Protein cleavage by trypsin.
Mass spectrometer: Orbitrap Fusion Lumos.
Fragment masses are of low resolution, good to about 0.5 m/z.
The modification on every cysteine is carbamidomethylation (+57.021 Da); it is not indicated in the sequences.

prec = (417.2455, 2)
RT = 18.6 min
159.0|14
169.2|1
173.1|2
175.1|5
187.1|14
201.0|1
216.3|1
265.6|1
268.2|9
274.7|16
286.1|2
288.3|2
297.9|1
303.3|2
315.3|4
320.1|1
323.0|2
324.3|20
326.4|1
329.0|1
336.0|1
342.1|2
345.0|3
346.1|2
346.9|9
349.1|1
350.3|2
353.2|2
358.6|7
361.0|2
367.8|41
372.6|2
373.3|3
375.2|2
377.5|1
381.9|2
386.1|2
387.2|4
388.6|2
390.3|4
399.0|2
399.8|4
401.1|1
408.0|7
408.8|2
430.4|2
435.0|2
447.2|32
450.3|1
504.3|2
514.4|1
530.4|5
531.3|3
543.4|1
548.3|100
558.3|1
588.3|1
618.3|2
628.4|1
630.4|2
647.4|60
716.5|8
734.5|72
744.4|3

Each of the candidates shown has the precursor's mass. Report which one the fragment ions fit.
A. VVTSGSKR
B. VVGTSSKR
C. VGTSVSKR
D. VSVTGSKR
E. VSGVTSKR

D, peptide VSVTGSKR.

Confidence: 99%
Annotated peaks: a2 at 159.0 | y1 at 175.1 | b2 at 187.1 | b3-H2O at 268.2 | y5(2+) at 274.7 | y6(2+) at 324.3 | y7(2+) at 367.8 | y3-NH3 at 373.3 | b4 at 387.2 | y3 at 390.3 | y4 at 447.2 | y5 at 548.3 | y6-NH3 at 630.4 | y6 at 647.4 | y7-H2O at 716.5 | y7 at 734.5